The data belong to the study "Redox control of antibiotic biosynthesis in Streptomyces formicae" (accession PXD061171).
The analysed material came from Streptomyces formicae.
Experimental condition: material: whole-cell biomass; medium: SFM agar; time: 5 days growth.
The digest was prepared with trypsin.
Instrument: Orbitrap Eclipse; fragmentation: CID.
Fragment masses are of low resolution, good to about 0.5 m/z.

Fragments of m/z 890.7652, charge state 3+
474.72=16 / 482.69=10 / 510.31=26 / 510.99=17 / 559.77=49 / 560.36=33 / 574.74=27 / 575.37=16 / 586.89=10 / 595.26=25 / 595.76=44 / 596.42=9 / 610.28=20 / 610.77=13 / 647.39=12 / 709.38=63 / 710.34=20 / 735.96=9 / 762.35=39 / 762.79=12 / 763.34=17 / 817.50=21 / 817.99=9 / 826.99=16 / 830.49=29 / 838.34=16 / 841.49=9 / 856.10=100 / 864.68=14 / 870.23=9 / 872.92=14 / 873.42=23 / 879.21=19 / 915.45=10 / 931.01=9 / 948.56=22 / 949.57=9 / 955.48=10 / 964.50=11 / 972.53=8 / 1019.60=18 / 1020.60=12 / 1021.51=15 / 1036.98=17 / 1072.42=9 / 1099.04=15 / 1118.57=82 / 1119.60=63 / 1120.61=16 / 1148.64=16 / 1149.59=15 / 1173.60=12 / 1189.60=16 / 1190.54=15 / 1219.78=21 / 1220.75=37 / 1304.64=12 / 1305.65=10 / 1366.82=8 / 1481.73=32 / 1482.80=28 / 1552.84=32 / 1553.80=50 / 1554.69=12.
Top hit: [TMTpro]-LSAADWAEAFDAPGPGTPHNEGR, confident, 99%
Modifications: a TMTpro tag on the N-terminus
Formula: C111[13C]7H173N31[15N]2O38
Precursor mass error: -2.1 ppm
Share of listed intensity explained: 47%
Organism: Streptomyces formicae
Stretches of unproven order: L1-A4, D5-W6, A9-F10, P15-G16, P18-H19, N20-R23
Assigned peaks: y11++ at 559.77, y12++ at 595.76, b4+ at 647.39, y6+ at 709.38, y6+ isotope at 710.34, y15++ or b5+ at 762.35, b16++ at 931.01, b6+ at 948.56, b6+ isotope at 949.57, y9+ at 964.50, b17-H2O++ at 972.53, b7+ at 1019.60, b7+ isotope at 1020.60, y10+ at 1021.51, b19++ at 1099.04, y11+ at 1118.57, y11+ isotope at 1119.60, b8+ at 1148.64, y12+ at 1189.60, y12+ isotope at 1190.54, y13+ at 1304.64, y13+ isotope at 1305.65, b10+ at 1366.82, b11+ at 1481.73, b11+ isotope at 1482.80, b12+ at 1552.84